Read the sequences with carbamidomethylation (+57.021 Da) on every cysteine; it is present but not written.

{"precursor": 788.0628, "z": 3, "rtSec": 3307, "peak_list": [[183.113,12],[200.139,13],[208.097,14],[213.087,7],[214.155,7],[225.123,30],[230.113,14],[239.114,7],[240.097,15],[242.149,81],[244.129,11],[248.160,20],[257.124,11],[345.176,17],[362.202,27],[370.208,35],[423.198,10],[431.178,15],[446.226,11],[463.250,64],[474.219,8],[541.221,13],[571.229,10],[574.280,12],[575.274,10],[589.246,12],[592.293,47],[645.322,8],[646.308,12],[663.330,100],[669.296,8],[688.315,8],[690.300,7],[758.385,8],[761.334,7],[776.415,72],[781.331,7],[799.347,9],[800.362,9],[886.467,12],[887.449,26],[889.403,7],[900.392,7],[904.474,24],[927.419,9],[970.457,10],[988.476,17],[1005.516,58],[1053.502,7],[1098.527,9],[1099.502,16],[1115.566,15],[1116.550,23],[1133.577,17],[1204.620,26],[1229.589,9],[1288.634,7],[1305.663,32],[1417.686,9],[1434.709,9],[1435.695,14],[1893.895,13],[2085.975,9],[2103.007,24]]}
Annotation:
248.160 → y2 +TK
362.202 → y3 +N
463.250 → y4 +T
592.293 → y5 +E
663.330 → y6 +A
776.415 → y7 +L
904.474 → y8 +Q
1005.516 → y9 +T
1133.577 → y10 +Q
1204.620 → y11 +A
1305.663 → y12 +T
1434.709 → y13 +E
1893.895 → y17
242.149 → b2 +IQ
370.208 → b3 +Q
1229.589 → b11
345.176 → y3-17
446.226 → y4-17
574.280 → y5-18
645.322 → y6-18
646.308 → y6-17
886.467 → y8-18
887.449 → y8-17
1115.566 → y10-18
1116.550 → y10-17
1288.634 → y12-17
1417.686 → y13-17
2103.007 → y19-18
225.123 → b2-17
214.155 → a2
230.113 → internal QT
244.129 → internal DK
257.124 → internal QQ
431.178 → internal VDTD
474.219 → internal TDKE
ID: IQQVDTDKETAQTQLAETNTK [confident]
Modifications: none | Chemical formula: C97H164N28O40 | Residues the ladder does not order: I1-Q2, D5-K8, T20-K21

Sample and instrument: This sample is of Schistosoma mansoni origin. Experimental condition: material: male posterior third (back end); time: adult, 45 days after mouse infection; sex: male. Digestion of the proteins employed trypsin.